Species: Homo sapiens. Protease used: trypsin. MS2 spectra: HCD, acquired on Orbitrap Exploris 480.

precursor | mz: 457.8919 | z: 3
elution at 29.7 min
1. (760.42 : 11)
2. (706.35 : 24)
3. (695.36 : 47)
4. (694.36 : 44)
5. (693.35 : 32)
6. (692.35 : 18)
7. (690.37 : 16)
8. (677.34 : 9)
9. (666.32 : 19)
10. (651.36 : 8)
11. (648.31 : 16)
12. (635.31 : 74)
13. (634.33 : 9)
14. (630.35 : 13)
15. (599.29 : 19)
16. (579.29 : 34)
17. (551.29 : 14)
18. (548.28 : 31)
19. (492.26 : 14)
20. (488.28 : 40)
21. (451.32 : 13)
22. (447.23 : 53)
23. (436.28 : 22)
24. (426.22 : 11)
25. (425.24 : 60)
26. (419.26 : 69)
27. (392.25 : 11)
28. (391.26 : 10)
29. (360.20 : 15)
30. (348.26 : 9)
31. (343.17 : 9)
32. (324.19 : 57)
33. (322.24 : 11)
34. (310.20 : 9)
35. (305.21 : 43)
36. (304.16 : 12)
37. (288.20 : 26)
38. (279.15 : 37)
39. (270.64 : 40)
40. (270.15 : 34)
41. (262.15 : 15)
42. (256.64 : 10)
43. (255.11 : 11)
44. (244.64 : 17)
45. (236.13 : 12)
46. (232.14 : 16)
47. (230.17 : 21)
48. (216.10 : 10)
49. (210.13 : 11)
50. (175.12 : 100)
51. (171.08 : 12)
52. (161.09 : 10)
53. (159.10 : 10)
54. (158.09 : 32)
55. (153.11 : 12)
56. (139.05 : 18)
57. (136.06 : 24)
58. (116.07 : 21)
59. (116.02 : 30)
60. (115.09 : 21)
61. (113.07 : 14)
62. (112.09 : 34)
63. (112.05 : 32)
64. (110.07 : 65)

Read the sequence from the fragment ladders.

With m/z 457.8919 and charge 3+, the precursor has a neutral mass of 1370.654 Da.

y-ion series, C-terminus onward, starting at 19.018 (water plus a proton):
y1 175.12: +156.10 = R
y2 232.14: +57.02 = G
y3 360.20: +128.06 = Q
y4 447.23: +87.03 = S
y5 548.28: +101.05 = T
y6 635.31: +87.03 = S
y7 706.35: +71.04 = A
Between the last y ion and the whole peptide (MH+): 665.31 = an unread stretch

b ladder as read from the N-terminus, with a proton (1.007) as the base:
b1 419.26: +418.25 = N with the terminal +304.21
b2 579.29: +160.03 = C(+57.02)
b3 666.32: +87.03 = S

For the matched peptide, (+304.21)-NC(+57.02)SASTSQGR, the calculated mass is 1370.653 Da.

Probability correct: 0.99
What each peak is:
  112.09 imm. R-17
  158.09 y1-17
  175.12 y1
  232.14 y2
  305.21 whole tag
  343.17 y3-17
  360.20 y3
  391.26 a1
  419.26 b1
  447.23 y4
  548.28 y5
  551.29 a2
  579.29 b2
  635.31 y6
  648.31 b3-18
  666.32 b3
  706.35 y7